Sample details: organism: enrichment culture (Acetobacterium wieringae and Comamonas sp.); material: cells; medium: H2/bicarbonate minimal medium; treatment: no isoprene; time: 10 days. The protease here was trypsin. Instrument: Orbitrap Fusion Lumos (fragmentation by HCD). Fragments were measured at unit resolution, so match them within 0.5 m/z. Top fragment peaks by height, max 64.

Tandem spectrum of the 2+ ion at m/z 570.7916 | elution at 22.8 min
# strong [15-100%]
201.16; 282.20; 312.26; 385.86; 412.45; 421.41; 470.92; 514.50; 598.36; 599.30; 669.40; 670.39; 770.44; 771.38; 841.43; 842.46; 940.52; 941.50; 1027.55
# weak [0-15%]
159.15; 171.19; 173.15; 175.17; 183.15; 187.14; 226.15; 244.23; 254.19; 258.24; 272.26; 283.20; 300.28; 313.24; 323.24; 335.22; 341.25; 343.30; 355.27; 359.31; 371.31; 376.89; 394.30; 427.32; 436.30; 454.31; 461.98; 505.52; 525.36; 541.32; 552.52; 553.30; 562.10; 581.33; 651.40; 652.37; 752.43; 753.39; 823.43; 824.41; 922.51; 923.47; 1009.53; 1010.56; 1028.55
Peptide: ISVATAGNDHR (secure)
Molecular formula: C46H77N17O17
Mass error: +0.3 ppm
Residues whose order the peaks leave open: none
Fragment assignments:
- 173.15: a2
- 175.17: y1
- 183.15: b2-H2O
- 201.16: b2
- 272.26: a3
- 282.20: b3-H2O
- 300.28: b3
- 312.26: y2
- 335.22: y6++
- 343.30: a4
- 371.31: b4
- 385.86: y7++
- 412.45: y8-H2O++
- 421.41: y8++
- 427.32: y3
- 454.31: b5-H2O
- 461.98: y9-H2O++
- 470.92: y9++
- 505.52: y10-H2O++
- 514.50: y10++
- 525.36: b6-H2O
- 541.32: y4
- 562.10: precursor-H2O++
- 581.33: y5-NH3
- 598.36: y5
- 599.30: y5 13C
- 651.40: y6-H2O
- 652.37: y6-NH3
- 669.40: y6
- 670.39: y6 13C
- 752.43: y7-H2O
- 753.39: y7-NH3
- 770.44: y7
- 771.38: y7 13C
- 823.43: y8-H2O
- 841.43: y8
- 842.46: y8 13C
- 922.51: y9-H2O
- 940.52: y9
- 941.50: y9 13C
- 1009.53: y10-H2O
- 1010.56: y10-NH3
- 1027.55: y10
- 1028.55: y10 13C